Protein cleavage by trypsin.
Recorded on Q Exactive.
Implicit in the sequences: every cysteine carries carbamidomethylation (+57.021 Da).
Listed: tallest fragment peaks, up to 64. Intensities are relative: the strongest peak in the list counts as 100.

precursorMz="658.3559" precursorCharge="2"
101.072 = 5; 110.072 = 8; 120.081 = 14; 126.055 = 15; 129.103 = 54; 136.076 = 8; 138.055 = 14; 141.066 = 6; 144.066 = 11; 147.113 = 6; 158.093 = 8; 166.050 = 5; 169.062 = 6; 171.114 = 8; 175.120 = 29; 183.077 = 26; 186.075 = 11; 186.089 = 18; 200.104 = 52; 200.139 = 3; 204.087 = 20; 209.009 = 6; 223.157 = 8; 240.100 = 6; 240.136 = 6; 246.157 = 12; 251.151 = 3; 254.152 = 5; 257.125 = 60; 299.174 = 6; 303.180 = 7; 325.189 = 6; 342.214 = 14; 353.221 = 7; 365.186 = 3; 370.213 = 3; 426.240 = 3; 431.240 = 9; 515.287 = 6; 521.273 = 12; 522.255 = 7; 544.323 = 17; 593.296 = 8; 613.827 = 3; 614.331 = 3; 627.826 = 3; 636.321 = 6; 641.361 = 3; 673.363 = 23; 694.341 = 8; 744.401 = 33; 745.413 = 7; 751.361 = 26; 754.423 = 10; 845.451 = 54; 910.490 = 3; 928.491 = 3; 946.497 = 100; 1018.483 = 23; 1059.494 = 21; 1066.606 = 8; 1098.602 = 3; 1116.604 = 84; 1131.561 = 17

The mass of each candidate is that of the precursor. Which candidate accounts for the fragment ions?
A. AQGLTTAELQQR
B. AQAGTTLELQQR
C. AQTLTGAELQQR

The answer is A. Compare the matched b and y ions: 12 for A, 7 for B and 9 for C.

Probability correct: 99%
Fragment matches:
  175.12 y1
  303.18 y2
  431.24 y3
  544.32 y4
  673.36 y5
  744.40 y6
  845.45 y7
  946.50 y8
  1116.60 y10
  200.10 b2
  257.13 b3
  370.21 b4
  158.09 y1-NH3
  928.49 y8-H2O
  1098.60 y10-H2O
  613.83 y11-H2O(2+)
  183.08 b2-NH3
  240.10 b3-NH3
  342.21 a4
  171.11 int GL
  186.09 int QG
  299.17 int QGL
  101.07 Q immonium
  614.33 y11-H2O(2+) 13C